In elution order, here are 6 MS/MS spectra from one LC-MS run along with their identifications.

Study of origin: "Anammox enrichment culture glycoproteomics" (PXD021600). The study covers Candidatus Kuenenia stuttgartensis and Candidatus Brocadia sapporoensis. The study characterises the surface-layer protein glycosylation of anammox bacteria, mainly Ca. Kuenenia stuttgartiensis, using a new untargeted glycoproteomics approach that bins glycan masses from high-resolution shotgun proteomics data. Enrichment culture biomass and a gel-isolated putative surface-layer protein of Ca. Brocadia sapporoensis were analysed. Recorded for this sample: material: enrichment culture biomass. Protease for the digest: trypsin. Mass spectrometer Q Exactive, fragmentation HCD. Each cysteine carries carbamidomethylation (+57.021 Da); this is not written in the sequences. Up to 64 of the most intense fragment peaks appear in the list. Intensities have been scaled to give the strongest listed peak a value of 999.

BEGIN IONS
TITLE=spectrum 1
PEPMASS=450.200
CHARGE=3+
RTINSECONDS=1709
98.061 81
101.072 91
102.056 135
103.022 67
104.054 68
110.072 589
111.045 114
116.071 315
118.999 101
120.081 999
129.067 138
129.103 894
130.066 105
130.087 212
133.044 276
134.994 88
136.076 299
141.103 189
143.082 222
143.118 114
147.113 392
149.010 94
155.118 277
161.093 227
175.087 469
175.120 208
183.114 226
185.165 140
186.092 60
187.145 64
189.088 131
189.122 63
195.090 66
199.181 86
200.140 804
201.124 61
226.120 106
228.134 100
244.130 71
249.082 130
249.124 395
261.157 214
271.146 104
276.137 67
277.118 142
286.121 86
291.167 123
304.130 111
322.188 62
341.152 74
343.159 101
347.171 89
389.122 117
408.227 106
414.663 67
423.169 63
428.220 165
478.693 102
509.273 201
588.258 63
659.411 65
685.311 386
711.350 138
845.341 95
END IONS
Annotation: y1+ 147.11, y3+ 291.17, y5+ 588.26, y6+ 685.31, y6++ 343.16, y7+ 845.34, b2+ 228.13, y1-H2O+ 129.10, y1-NH3+ 130.09, y5-NH3++ 286.12, y7-NH3++ 414.66, y8-H2O++ 478.69, a2+ 200.14, E immonium 102.06, H immonium 110.07, F immonium 120.08, C(cam) immonium 133.04
Sequence: NIFECPCHGSK (99%)
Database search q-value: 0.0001; Order taken from the database: N1-I2, F3-E4, C7-H8, G9-S10

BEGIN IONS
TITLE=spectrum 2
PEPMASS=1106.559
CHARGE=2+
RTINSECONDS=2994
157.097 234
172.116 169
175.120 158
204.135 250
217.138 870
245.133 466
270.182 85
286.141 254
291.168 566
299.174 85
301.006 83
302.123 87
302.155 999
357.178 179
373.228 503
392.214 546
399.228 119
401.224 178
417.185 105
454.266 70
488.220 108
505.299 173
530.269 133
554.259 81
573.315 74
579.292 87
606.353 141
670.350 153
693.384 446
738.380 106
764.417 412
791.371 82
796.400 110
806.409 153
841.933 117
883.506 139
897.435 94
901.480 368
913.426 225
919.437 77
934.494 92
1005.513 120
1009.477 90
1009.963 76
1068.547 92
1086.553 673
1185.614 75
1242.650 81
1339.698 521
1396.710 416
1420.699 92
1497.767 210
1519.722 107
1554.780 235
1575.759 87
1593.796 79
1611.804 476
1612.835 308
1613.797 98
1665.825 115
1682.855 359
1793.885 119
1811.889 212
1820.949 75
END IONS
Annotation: y2+ 204.14, y3+ 291.17, y4+ 392.21, y5+ 505.30, y6+ 606.35, y7+ 693.38, y8+ 764.42, y9+ 901.48, y11+ 1086.55, y12+ 1185.61, y13+ 1242.65, y14+ 1339.70, y14++ 670.35, y15+ 1396.71, y16+ 1497.77, y17+ 1554.78, y18+ 1611.80, y18++ 806.41, y19+ 1682.86, y19++ 841.93, y20+ 1811.89, b2+ 245.13, b3+ 302.16, b4+ 401.22, b5+ 530.27, b17+ 1519.72, y11-H2O+ 1068.55, y18-H2O+ 1593.80, y19-NH3+ 1665.83, y20-H2O+ 1793.89, y20-H2O++ 897.44, b12-H2O+ 1009.48, a2+ 217.14, a4+ 373.23, int(GV) 157.10, int(IGV) 270.18, int(GVE) 286.14, int(GVEA) 357.18, int(IGVE) 399.23
Sequence: MIGVEAGGTGPGVGQHASTLTSGK (99%)
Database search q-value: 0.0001; Order taken from the database: M1-I2, G14-Q15, G23-K24

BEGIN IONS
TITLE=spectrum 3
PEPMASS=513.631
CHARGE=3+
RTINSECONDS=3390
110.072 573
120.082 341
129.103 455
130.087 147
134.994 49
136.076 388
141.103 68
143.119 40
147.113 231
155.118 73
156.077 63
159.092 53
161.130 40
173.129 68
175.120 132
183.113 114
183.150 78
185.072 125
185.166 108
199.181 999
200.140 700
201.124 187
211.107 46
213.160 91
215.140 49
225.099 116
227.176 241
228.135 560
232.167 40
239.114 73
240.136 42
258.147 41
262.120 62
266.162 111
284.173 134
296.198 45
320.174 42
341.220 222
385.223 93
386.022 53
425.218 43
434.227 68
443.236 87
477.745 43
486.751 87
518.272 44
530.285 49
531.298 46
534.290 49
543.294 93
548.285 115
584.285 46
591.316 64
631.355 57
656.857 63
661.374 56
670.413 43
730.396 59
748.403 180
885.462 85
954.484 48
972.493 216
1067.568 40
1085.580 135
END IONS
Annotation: y1+ 147.11, y2+ 284.17, y3+ 385.22, y4+ 548.29, y5+ 661.37, y6+ 748.40, y7+ 885.46, y7++ 443.24, y8+ 972.49, y8++ 486.75, y9+ 1085.58, y9++ 543.29, y11++ 656.86, b2+ 227.18, b3+ 341.22, y1-H2O+ 129.10, y1-NH3+ 130.09, y2-H2O+ 266.16, y6-H2O+ 730.40, y7-H2O++ 434.23, y8-H2O+ 954.48, y8-H2O++ 477.75, y9-H2O+ 1067.57, y9-H2O++ 534.29, a2+ 199.18, int(LS-CO) 173.13, int(LS-H2O) 183.11, int(LN-CO) 200.14, int(LS) 201.12, int(SH) 225.10, int(LN) 228.14, int(TH) 239.11, int(LSHS) 425.22, H immonium 110.07, Y immonium 136.08
Sequence: LLNILSHSLYTHK (99%)
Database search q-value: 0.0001; Order taken from the database: none

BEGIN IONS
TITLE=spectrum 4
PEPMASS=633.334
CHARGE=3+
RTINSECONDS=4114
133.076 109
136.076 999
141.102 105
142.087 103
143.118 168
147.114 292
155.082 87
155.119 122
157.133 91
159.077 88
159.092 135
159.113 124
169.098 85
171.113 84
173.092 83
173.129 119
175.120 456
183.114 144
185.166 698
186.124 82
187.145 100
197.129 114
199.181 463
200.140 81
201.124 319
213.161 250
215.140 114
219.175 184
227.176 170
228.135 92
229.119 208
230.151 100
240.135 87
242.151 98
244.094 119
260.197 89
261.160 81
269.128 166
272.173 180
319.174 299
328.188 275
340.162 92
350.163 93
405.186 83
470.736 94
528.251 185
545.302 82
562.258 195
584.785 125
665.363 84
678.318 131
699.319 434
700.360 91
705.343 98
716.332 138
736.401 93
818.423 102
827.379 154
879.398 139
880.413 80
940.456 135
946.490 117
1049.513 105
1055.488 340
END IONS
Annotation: y1+ 175.12, y5+ 716.33, y6+ 879.40, y8+ 1049.51, b6+ 665.36, b7+ 736.40, y5-NH3+ 699.32, y5-NH3++ 350.16, b2-H2O+ 240.14, a2+ 230.15, int(ALG) 242.15, Y immonium 136.08
Sequence: KEVPPNALGLYSYYQR (90%)
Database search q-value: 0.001; Order taken from the database: K1-N6, G9-L10, S12-Q15

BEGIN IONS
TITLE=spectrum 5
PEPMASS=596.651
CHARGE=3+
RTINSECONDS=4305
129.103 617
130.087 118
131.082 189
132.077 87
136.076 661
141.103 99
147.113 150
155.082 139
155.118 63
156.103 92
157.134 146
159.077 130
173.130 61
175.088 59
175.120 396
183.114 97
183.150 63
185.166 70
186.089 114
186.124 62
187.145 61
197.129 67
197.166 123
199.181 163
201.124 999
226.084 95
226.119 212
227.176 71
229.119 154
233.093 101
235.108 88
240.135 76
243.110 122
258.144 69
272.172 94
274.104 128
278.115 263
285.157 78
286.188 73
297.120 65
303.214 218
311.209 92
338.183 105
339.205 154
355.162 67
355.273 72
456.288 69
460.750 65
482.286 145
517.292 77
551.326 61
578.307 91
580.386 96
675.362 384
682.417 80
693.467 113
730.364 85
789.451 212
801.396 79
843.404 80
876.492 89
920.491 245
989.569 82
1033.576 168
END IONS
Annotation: y1+ 175.12, y4+ 482.29, y7+ 789.45, y8+ 920.49, y8++ 460.75, y9+ 1033.58, y9++ 517.29, b2+ 229.12, a2+ 201.12, int(ANV) 285.16
Sequence: DINQANVIMGHLGIHR (90%)
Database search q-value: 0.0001; Order taken from the database: D1-I2, N3-V7, G10-L12, G13-H15

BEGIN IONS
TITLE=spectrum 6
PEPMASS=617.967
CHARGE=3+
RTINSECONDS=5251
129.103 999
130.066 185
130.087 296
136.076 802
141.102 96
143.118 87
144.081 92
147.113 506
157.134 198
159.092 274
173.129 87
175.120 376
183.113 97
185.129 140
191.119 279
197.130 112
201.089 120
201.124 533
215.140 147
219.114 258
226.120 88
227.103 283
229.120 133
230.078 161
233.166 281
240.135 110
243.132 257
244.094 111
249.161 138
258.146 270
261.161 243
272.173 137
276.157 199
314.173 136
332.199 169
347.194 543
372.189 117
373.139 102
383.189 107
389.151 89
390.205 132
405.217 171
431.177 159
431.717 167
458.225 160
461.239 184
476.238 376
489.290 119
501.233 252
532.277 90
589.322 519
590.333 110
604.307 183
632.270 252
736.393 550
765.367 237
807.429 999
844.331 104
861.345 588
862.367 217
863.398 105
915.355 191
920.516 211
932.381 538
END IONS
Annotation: y1+ 147.11, y2+ 276.16, y3+ 347.19, y4+ 476.24, y5+ 589.32, y6+ 736.39, y7+ 807.43, y8+ 920.52, b3+ 372.19, b4+ 501.23, b5+ 632.27, b7+ 861.35, b7++ 431.18, b8+ 932.38, y1-H2O+ 129.10, y1-NH3+ 130.09, y2-H2O+ 258.15, y4-H2O+ 458.23, b2-NH3+ 226.12, b8-NH3+ 915.36, int(AI-CO) 157.13, int(AI) 185.13, int(AF-CO) 191.12, int(EA) 201.09, int(AF) 219.11, int(ND) 230.08, int(FL-CO) 233.17, int(NE) 244.09, int(FL) 261.16, int(LEA) 314.17, int(IAF) 332.20, int(NEE) 373.14, int(FLE) 390.21, int(AFLE) 461.24
Sequence: KNEEMNDAIAFLEAEK (99%)
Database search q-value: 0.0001; Order taken from the database: K1-E3, N6-D7